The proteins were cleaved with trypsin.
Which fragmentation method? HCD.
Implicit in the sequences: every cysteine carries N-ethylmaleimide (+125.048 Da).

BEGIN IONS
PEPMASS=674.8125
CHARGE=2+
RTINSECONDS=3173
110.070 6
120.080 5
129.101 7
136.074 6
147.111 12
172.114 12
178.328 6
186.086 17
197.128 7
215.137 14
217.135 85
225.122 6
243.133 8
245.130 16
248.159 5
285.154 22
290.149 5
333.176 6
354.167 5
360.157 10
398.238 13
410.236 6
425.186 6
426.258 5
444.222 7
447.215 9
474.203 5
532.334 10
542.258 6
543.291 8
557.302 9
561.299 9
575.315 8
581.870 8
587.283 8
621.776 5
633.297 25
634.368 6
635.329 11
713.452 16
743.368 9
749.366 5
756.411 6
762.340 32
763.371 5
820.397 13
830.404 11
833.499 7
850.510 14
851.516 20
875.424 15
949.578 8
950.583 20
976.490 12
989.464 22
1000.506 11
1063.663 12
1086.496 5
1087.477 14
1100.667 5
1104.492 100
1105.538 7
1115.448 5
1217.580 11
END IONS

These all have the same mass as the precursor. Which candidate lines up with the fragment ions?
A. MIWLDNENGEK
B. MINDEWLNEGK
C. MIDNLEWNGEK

Best fit: C
Per candidate, the matched b and y ions number 6 for A, 8 for B and 13 for C.

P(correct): 99%
Fragment matches: y1 (147.11); y3 (333.18); y4 (447.22); y5 (633.30); y6 (762.34); y7 (875.42); y8 (989.46); y9 (1104.49); y10 (1217.58); b2 (245.13); b3 (360.16); b4 (474.20); b5 (587.28); y1-H2O (129.10); y9-H2O (1086.50); y9-NH3 (1087.48); a2 (217.14); internal LE-CO (215.14); internal LE-H2O (225.12); internal LE (243.13)